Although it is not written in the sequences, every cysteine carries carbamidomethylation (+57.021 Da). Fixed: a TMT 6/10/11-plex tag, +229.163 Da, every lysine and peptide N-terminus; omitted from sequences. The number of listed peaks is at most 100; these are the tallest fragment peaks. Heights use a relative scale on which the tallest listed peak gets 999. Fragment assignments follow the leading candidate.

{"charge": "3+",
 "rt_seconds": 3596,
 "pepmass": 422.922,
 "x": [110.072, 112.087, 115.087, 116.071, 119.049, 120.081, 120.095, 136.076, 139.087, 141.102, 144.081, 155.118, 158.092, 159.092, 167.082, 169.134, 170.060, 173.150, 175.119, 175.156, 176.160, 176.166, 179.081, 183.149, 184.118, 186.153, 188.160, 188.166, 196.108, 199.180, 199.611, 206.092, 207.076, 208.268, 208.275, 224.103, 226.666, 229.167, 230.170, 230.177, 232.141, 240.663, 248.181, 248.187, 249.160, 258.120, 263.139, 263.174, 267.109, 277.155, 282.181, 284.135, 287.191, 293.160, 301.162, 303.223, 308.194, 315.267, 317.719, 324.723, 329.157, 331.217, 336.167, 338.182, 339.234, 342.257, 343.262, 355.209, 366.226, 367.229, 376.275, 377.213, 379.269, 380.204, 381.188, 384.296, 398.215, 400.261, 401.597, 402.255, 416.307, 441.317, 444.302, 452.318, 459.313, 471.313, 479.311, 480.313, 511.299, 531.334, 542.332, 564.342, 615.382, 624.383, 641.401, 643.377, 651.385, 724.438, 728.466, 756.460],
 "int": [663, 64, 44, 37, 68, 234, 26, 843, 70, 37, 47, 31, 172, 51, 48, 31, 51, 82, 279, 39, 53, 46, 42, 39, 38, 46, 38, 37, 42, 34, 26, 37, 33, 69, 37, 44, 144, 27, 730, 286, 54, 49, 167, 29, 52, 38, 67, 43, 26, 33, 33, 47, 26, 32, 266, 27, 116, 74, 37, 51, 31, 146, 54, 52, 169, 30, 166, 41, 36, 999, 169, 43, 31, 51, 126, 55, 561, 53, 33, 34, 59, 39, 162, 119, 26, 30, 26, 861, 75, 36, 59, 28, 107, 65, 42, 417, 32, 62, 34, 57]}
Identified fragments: {"y1": 175.119, "y2": 232.141, "y3": 301.162, "y4": 398.215, "y4(2+)": 199.611, "y5": 511.299, "y6": 624.383, "b1": 367.229, "b1(2+)": 184.118, "b2": 480.313, "b2(2+)": 240.663, "b3": 643.377, "b4": 756.460, "y1-17": 158.092, "y3-17": 284.135, "y4-18": 380.204, "y4-17": 381.188, "a1": 339.234, "a2": 452.318, "a3": 615.382, "a4": 728.466, "internal PS(-18.01)-28": 139.087, "internal PS(-18.01)": 167.082, "internal PS(-18.01)G-18": 206.092, "internal PS(-18.01)G": 224.103, "internal IY-28": 249.160, "internal IY": 277.155, "immonium H": 110.072, "immonium R-17": 112.087, "immonium Y": 136.076, "whole tag": 230.170}
Possible identities:
1) HIYLLPS(-18.01)GR	90%
Molecular formula: C57[13C]4H96N15[15N]O13; Calculated monoisotopic mass: 1265.7447 Da; Backbone bonds with an ion: 8 of 8; Source protein: Aspartate aminotransferase, cytoplasmic (GOT1, P17174); Protein's organism: Homo sapiens; Order taken from the database: none

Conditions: organism=Homo sapiens. Sample details: run type: fraction series; material: cells; fraction: 8. Proteins were cut into peptides with trypsin. Data were collected with HCD fragmentation on Q Exactive HF.